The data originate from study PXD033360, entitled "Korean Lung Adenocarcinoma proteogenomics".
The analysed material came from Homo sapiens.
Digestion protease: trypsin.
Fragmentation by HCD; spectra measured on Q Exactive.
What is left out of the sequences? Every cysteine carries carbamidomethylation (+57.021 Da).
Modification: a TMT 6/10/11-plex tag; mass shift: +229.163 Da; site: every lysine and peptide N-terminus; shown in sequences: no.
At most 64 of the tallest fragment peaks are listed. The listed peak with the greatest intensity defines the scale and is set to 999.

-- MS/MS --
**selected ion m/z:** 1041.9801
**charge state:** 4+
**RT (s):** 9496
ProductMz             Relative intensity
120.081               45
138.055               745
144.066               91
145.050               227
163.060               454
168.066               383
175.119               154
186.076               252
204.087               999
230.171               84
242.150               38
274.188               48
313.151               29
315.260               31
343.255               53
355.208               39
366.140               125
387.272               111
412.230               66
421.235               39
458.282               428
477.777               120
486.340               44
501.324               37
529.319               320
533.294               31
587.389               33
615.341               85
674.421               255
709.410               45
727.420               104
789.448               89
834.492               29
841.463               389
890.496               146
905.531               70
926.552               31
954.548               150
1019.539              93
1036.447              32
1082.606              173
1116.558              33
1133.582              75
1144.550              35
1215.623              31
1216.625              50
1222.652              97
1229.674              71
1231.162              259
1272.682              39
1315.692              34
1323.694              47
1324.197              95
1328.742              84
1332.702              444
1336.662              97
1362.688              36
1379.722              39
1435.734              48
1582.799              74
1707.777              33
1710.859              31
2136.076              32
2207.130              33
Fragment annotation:
y1 +R 175.12
y2 +V 274.19
y3 +L 387.27
y4 +V 486.34
y5 +T 587.39
y6 +S 674.42
y7 +D 789.45
y8 +T 890.50
y9 +E 1019.54
y10 +N 1133.58
y12 +FV 1379.72
b1 +L 343.26
b2 +D 458.28
b3 +A 529.32
b5 +PT 727.42
b6 +N 841.46
b7 +L 954.55
b8 +Q 1082.61
b9 +F 1229.67
b10 +V 1328.74
y10-NH3 1116.56
y11-NH3 1215.62
y12-NH3 1362.69
b5-H2O 709.41
a1 315.26
a3 501.32
a7 926.55
ox HexNAc fragment 138.06
ox HexNAc fragment 144.07
ox HexNAc-2H2O 168.07
ox HexNAc-H2O 186.08
ox HexNAc 204.09
ox HexHexNAc 366.14
Y0 2+ 1231.16
Y1 2+ 1332.70
internal-LQ 242.15
internal-PTN 313.15
immonium F 120.08
whole tag 230.17
y11-NH3 iso1 1216.63
First choice: LDAPTNLQFVN[Glycan:HexNAc2Hex8]ETDSTVLVR with an M+1 precursor
P(correct): 0.90
Modifications: an N-glycan of composition HexNAc2Hex8 on N11 | Chemical formula: C169[13C]4H284N29[15N]O86 | Share of listed intensity explained: 78% | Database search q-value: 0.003 | Observed mass: 4163.891 Da (M+1 peak) | Residues the ladder does not order: P4-T5